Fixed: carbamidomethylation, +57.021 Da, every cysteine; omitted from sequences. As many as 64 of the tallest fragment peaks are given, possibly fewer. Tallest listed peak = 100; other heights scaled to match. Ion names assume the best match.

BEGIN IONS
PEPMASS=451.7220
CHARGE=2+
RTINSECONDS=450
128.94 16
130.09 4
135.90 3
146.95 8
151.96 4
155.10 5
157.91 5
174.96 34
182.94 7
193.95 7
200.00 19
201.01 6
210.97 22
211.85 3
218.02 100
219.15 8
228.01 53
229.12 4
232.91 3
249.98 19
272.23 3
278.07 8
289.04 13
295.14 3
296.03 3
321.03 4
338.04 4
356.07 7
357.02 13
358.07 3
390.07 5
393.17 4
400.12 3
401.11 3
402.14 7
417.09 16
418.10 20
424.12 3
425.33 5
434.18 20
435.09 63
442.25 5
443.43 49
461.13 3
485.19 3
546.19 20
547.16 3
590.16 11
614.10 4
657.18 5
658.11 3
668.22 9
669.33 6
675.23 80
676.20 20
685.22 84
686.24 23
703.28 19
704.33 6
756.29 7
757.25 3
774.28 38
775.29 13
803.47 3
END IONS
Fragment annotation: y(1) (174.96), y(2) (289.04), y(3) (418.10), y(4) (546.19), y(5) (675.23), y(5)++ (338.04), b(2) (228.01), b(3) (357.02), b(4) (485.19), b(5) (614.10), y(3)-H2O (400.12), y(5)-H2O (657.18), b(2)-NH3 (210.97), a(2) (200.00), p-NH3++ (443.43), b(3) M+1 (358.07), y(4) M+1 (547.16), y(5) M+1 (676.20)
Assignment: VQEQENR
Estimated probability: 0.99
Modifications: none
Elemental formula: C35H59N13O15
Error: +4.5 ppm
Source protein: GMP reductase (guaC, Q8X984)
Residues: 336-342
Taxon: Escherichia coli
Measured neutral mass: 901.429 Da

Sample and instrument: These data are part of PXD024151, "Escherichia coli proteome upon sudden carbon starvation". The sample was taken from Escherichia coli. Sample conditions: material: cells. The protein sample was treated with trypsin for digestion. Acquisition: CID on LTQ Orbitrap Elite. Fragment tolerance: 0.5 m/z.